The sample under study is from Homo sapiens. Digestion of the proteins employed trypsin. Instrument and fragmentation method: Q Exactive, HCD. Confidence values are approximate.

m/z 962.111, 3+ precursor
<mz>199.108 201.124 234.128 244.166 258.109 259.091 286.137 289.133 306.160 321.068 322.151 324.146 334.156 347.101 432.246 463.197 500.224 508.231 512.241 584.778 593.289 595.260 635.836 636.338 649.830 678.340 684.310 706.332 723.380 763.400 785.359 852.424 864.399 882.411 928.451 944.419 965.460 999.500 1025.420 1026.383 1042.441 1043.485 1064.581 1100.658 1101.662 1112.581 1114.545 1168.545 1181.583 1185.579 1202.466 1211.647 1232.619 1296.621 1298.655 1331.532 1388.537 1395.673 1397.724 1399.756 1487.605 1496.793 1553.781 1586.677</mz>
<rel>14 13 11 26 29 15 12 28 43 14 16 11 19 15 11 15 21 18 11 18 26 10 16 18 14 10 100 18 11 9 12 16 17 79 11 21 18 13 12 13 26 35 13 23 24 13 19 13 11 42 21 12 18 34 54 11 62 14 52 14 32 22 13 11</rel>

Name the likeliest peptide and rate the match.
WFESSGIHVAALVVGEC[Carbamidomethyl]C[Carbamidomethyl]PTPSHWSA (99%)

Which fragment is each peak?
684.310 y6; 882.411 y8; 1388.537 y12; 1298.655 b12; 1397.724 b13; 306.160 a2; 1185.579 b11; 1043.485 b9; 1487.605 y13; 593.289 b11++; 1042.441 y9; 1496.793 b14; 500.224 y4; 1202.466 y10; 944.419 b8; 334.156 b2; 1114.545 b10; 706.332 int. PTPSHW; 508.231 int. PSHW; 864.399 y8-H2O; 322.151 int. PSH; 347.101 int. GEC[Carbamidomethyl]; 463.197 b3; 649.830 b12++; 199.108 int. PT; 321.068 int. C[Carbamidomethyl]C[Carbamidomethyl]; 785.359 y7; 1586.677 y14; 324.146 int. HW; 595.260 int. PSHWS

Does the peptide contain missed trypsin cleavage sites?
No site was missed.